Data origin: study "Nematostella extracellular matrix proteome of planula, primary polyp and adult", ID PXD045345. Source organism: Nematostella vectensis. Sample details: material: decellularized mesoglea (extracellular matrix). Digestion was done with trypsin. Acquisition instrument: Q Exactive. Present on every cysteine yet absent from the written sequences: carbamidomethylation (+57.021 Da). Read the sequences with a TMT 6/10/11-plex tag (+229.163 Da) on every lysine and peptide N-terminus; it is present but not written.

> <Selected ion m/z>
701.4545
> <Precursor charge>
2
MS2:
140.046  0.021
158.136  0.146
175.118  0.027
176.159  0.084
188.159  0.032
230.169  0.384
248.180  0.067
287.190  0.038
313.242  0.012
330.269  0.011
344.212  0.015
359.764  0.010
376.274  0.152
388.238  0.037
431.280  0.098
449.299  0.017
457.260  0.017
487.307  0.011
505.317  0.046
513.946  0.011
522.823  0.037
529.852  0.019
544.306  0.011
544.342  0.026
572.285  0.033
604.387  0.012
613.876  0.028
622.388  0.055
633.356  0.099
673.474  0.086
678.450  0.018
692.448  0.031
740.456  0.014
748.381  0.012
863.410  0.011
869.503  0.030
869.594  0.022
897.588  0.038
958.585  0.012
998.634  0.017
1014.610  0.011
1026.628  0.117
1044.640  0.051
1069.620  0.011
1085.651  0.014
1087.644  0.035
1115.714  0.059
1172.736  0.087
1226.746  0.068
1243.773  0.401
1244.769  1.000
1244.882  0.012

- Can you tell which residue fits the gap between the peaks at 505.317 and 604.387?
  Gap 99.070: valine (V), residue mass 99.068.

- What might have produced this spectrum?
  GGKPVEK
Confidence: fairly high, 95%

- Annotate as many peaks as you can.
  whole tag 230.17; b1 287.19; b2 344.21; y1 376.27; b5^2 449.30; y2-H2O 487.31; y2 505.32; y5^2 529.85; y3 604.39; a3 673.47; precursor-H2O^2 692.45; a5 869.59; b5 897.59; a6 998.63; b6 1026.63; y6 1115.71

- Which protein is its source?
  Calponin-homology (CH) domain-containing protein (NEMVEDRAFT_v1g239614, A7RNL3), residues 1428 to 1434.